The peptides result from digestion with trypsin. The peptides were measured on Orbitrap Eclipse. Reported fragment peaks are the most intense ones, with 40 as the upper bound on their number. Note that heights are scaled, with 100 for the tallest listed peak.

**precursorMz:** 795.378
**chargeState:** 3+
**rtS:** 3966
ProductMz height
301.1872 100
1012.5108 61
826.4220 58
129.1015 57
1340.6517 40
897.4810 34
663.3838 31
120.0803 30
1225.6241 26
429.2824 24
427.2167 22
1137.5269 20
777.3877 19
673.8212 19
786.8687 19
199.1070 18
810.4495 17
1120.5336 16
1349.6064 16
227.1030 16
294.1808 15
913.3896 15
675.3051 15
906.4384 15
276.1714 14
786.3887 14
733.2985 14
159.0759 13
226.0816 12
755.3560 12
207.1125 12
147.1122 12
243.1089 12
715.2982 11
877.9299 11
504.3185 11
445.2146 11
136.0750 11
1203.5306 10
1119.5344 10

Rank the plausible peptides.
GTGTANQCPTIDGGVDSFSFKPGK - 99%

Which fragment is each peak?
  147.1122 y1
  301.1872 y3
  429.2824 y4
  663.3838 y6
  810.4495 y7
  897.4810 y8
  1012.5108 y9
  1225.6241 y12
  1340.6517 y13
  826.4220 y16++
  877.9299 y17++
  159.0759 b2
  733.2985 b8
  129.1015 y1-H2O
  913.3896 b10-H2O
  199.1070 internal-PT
  243.1089 internal-NQ
  276.1714 internal-FK
  427.2167 internal-PTID
  120.0803 imm(F)

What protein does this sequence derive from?
Oxygen-evolving enhancer protein 1, chloroplastic (PSBO, P14226, Pisum sativum), residues 103 to 126; number of other genes with the same peptide: 1.

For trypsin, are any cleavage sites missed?
None.

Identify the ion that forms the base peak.
The peak at m/z 301.1872 is y3: the last 3 residues (PGK), charge 1+.